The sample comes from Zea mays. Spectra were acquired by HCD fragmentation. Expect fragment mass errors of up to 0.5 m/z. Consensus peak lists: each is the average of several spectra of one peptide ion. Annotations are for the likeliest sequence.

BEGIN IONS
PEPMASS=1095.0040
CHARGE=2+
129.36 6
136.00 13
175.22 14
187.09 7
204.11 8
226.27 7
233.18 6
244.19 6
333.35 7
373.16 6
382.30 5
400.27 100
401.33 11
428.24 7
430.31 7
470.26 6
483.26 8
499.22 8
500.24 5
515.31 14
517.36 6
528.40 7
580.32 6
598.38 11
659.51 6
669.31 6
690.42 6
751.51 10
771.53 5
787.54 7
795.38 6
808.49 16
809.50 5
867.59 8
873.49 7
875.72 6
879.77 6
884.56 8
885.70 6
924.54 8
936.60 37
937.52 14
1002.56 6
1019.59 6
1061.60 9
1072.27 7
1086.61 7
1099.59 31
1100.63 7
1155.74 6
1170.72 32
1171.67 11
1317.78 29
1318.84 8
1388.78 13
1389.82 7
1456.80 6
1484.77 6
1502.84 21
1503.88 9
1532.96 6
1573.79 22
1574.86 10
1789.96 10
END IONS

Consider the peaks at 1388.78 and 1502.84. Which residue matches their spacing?
The separation is 114.06, consistent with asparagine (N) at residue mass 114.04.

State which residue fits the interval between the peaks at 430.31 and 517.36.
A gap of 87.05 fits serine (S), residue mass 87.03.

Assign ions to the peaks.
y1 +R at 175.22; y3 +PQ at 400.27; y4 +D at 515.31; y6 +HV at 751.51; y7 +G at 808.49; y9 +GA at 936.60; y10 +Y at 1099.59; y11 +A at 1170.72; y12 +F at 1317.78; y13 +A at 1388.78; y14 +N at 1502.84; y15 +A at 1573.79; y15 2+ at 787.54; b2 +DA at 187.09; b4 +AD at 373.16; b5 +G at 430.31; b6 +S at 517.36; b11 at 1019.59; b19 at 1789.96; y3-H2O at 382.30; y14-H2O at 1484.77; b6-H2O at 499.22; b7-H2O at 598.38; b8-H2O at 669.31; b11-NH3 at 1002.56; Y immonium at 136.00; y3 13C at 401.33; y7 13C at 809.50; y9 13C at 937.52; y10 13C at 1100.63; y11 13C at 1171.67; y12 13C at 1318.84; y13 13C at 1389.82; y14 13C at 1503.88; y15 13C at 1574.86

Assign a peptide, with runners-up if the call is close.
DAADGSVANAFAYGAGHVDPQR - 0.99

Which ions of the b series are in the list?
b2, b4, b5, b6, b11 and b19.

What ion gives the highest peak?
Peak m/z 400.27 -> y3: the last 3 residues (PQR), charge 1+.